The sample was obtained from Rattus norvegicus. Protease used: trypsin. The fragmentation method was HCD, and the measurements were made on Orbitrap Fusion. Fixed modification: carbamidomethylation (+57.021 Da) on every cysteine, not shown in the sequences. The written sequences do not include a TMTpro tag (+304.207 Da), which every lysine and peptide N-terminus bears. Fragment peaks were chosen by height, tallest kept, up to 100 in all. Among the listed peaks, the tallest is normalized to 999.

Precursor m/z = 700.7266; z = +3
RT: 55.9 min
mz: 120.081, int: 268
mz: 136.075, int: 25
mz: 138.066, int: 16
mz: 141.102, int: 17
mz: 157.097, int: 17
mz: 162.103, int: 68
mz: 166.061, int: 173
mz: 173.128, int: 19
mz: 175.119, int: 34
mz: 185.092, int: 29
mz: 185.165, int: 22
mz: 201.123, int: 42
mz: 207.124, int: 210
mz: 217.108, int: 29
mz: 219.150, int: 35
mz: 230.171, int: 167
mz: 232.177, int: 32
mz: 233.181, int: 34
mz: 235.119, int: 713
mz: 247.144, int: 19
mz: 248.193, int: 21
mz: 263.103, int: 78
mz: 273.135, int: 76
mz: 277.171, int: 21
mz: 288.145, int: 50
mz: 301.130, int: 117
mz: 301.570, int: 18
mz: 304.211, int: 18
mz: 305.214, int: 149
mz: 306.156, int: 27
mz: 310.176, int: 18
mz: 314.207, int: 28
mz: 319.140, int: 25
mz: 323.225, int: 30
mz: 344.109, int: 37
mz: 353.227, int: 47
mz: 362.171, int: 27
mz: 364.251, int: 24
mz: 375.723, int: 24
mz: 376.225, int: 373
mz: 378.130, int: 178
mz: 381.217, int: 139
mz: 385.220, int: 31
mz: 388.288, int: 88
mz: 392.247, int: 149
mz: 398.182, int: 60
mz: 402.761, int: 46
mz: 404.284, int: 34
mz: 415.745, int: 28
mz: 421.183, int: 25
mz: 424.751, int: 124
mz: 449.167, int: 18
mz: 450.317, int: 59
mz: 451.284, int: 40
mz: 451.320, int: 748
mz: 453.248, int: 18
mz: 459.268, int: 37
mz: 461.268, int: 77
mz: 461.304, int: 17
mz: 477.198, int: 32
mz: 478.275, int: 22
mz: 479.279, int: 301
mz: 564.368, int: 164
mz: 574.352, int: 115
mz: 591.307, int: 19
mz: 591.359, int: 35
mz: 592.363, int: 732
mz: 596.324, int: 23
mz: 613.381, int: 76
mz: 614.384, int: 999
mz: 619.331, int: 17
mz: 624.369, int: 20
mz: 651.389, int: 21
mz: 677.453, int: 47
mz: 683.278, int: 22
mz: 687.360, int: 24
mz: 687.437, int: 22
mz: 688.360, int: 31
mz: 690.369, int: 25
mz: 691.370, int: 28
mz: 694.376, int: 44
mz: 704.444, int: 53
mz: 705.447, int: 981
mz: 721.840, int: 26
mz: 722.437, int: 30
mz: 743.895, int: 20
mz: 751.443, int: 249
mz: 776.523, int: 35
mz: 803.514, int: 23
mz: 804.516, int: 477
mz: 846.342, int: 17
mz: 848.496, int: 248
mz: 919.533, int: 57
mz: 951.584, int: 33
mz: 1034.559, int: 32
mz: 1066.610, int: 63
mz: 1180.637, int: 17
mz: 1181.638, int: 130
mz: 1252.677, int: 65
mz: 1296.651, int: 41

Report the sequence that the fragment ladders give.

Given a precursor m/z of 700.7266 and a charge of 3+, the neutral mass equals 2099.158 Da.

y series, C-terminal residue first, counted from water plus a proton (19.018):
y1 451.320: +432.302 = K(+304.21)
y2 614.384: +163.064 = Y
y3 751.443: +137.059 = H
y4 848.496: +97.053 = P
y5 919.533: +71.037 = A
y6 1034.559: +115.026 = D
y8 1296.651: +262.092 = possibly D + F, or M + M (order not shown)
Taking the last y ion from MH+ leaves 803.51 = residues left unassigned

b ions: N-terminus first, starting mass one proton (1.007):
b1 392.247: +391.240 = S with the terminal +304.21
b2 479.279: +87.032 = S
b3 592.363: +113.084 = L/I
b4 705.447: +113.084 = L/I
b5 804.516: +99.069 = V
b6 951.584: +147.068 = F
b7 1066.610: +115.026 = D
b8 1181.638: +115.028 = D
b9 1252.677: +71.039 = A

So the match is SSILVFDDAPHYK, and its mass works out to 2099.155 Da. The masses do not tell L from I, so that choice is not read from the ladders.

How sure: firm
Annotated peaks: y2 614.384, b4 705.447, y1 451.320, b3 592.363, int. PH 235.119, b5 804.516, y3++ 376.225, b2 479.279, imm F 120.081, y3 751.443, y4 848.496, int. PH-CO 207.124, int. FDD 378.130, a3 564.368, cleaved tag 305.214, b1 392.247, b8 1181.638, y4++ 424.751, int. HY 301.130, b3-H2O 574.352, int. FD 263.103, b2-H2O 461.268, int. HY-CO 273.135, b9 1252.677, b7 1066.610, int. PHY 398.182, y5 919.533, a4 677.453, int. SI 201.123, y8 1296.651, a2 451.284, a5 776.523, int. VF-CO 219.150, b6 951.584, y6 1034.559, int. VFDD 477.198, int. SIL 314.207, int. APH 306.156, int. VFD 362.171, imm Y 136.075, int. DAPH 421.183, a1 364.251, b4-H2O 687.437, b11++ 743.895, int. SI-CO 173.128, int. VF 247.144, int. FDDA 449.167